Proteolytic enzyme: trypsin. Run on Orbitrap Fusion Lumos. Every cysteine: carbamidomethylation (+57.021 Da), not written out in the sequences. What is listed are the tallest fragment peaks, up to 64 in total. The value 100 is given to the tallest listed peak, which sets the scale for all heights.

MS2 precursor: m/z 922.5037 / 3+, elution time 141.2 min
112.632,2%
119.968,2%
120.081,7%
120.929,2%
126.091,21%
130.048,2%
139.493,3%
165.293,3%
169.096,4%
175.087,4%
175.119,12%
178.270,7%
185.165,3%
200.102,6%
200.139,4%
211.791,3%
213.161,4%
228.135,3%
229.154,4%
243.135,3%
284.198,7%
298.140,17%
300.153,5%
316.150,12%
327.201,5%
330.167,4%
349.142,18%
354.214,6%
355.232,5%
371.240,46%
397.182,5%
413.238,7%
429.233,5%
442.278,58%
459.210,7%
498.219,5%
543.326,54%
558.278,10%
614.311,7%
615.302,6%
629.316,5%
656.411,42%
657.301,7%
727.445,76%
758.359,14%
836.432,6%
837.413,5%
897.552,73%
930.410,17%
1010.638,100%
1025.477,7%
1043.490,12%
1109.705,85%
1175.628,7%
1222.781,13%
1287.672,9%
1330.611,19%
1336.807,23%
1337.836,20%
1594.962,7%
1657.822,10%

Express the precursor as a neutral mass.
Taking the proton mass 1.00728 off the m/z and then multiplying by 3 gives 2764.489 Da.

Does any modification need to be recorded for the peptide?
Yes, the peptide has acetylation on K19.

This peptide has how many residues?
26 amino acid residues.

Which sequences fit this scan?
  VSEIEAEGDIETGVNIVLK(ac)ALTAPVR	0.90

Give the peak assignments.
  1010.64 y9+
  1109.71 y10+
  727.45 y7+
  897.55 y8+
  442.28 y4+
  543.33 y5+
  371.24 y3+
  656.41 y6+
  126.09 imm(K(ac)-NH3)
  1330.61 b13+
  930.41 b9+
  298.14 b3-H2O+
  758.36 b7+
  1222.78 y11+
  175.12 y1+
  1043.49 b10+
  316.15 b3+
  558.28 b5+
  1287.67 b25-NH3++
  284.20 int LK(ac)
  459.21 int SEIE
  1025.48 b10-H2O+
  354.21 y3-NH3+
  355.23 int LK(ac)A
  429.23 b4+
  629.32 b6+
  327.20 int VNI
  200.14 int NI-CO
  213.16 int IV
  330.17 int SEI
  169.10 b2-H2O+
  243.14 int EI
  228.14 int NI
  185.17 int IV-CO

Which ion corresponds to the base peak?
The m/z 1010.638 peak is y9+, meaning the last 9 residues (LKALTAPVR), charge 1+.

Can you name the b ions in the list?
b3, b4, b5, b6, b7, b9, b10 and b13.

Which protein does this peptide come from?
Chaperonin GroEL (groEL, P63766), residues 424 to 449.

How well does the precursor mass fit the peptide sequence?
Against the calculated m/z of 922.5026, the error is +1.2 ppm.